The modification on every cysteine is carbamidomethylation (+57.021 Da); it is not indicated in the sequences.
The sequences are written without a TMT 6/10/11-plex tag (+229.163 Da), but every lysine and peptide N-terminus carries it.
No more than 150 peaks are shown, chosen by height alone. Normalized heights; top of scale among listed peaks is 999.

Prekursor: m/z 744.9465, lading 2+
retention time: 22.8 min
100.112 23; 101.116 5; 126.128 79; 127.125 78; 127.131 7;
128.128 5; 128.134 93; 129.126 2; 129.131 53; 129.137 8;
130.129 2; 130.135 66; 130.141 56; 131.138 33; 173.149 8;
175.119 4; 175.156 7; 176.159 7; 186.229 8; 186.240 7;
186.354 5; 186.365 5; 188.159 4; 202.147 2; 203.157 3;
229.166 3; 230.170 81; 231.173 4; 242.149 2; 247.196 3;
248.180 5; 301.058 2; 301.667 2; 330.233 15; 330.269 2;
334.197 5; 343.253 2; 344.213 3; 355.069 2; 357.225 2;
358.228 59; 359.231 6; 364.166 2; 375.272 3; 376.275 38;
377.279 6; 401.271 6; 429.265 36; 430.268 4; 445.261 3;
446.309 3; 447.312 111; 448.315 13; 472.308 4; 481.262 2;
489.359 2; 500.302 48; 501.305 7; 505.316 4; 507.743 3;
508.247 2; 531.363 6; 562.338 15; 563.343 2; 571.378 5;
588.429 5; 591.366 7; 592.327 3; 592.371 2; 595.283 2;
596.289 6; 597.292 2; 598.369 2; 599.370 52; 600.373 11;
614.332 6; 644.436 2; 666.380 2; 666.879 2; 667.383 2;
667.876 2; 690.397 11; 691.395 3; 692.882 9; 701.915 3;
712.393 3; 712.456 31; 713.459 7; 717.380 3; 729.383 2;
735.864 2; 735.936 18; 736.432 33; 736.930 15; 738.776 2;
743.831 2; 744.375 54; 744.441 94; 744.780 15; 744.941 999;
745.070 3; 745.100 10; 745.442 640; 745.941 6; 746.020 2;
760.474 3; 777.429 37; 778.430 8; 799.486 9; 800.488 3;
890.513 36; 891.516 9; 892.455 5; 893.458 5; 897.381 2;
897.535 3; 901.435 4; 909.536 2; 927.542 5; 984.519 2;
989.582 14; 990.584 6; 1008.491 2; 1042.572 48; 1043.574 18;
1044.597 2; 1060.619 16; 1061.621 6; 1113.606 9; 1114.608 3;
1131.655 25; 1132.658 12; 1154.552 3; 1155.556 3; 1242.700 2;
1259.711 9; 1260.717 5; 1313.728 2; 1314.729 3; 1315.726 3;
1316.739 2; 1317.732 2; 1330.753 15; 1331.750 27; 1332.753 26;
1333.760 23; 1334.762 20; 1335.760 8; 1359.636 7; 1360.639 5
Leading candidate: QAAVLSQDAK
Est. probability: 99%
Not ruled out: nothing close
Calculated monoisotopic mass: 1487.8713 Da
Explained intensity: 84%
Cleavages seen: 9 of 9
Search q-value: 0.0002
Organism: Oceanidesulfovibrio marinus
Annotation: 744.941 parent(2+), 745.442 parent(2+) 13C, 447.312 y2, 128.134 tag reporter, 230.170 whole tag, 126.128 tag reporter, 127.125 tag reporter, 130.135 tag reporter, 358.228 b1, 130.141 tag reporter, 129.131 tag reporter, 599.370 b4, 500.302 b3, 1042.572 b8, 376.275 y1, 777.429 y5, 890.513 y6, 429.265 b2, 131.138 tag reporter, 736.432 parent-NH3(2+), 712.456 b5, 1131.655 y9, 735.936 parent-H2O(2+), 1043.574 b8 13C, 1060.619 y8, 736.930 parent-NH3(2+) 13C, 562.338 y3, 330.233 a1, 989.582 y7, 448.315 y2 13C, 1132.658 y9 13C, 600.373 b4 13C, 690.397 y4, 1113.606 b9, 891.516 y6 13C, 799.486 b6, 129.137 tag reporter, 778.430 y5 13C, 501.305 b3 13C, 713.459 b5 13C, 127.131 tag reporter, 401.271 a2, 745.941 parent(2+) 13C2, 1061.621 y8 13C, 377.279 y1 13C, 990.584 y7 13C, 359.231 b1 13C, 927.542 b7, 571.378 a4, 128.128 tag reporter, 231.173 whole tag 13C, 472.308 a3, 430.268 b2 13C, 1114.608 b9 13C, 800.488 b6 13C, 691.395 y4 13C, 563.343 y3 13C, 242.149 int AAV, 909.536 b7-H2O, 130.129 tag reporter, 129.126 tag reporter

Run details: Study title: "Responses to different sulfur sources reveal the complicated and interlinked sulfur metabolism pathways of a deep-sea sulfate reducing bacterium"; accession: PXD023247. Organism(s): Oceanidesulfovibrio marinus. Conditions of this sample: run type: fraction series; strain: CS1; material: cells. Peptides were generated by digestion with trypsin. The spectra come from Q Exactive Plus, and fragmentation was by HCD.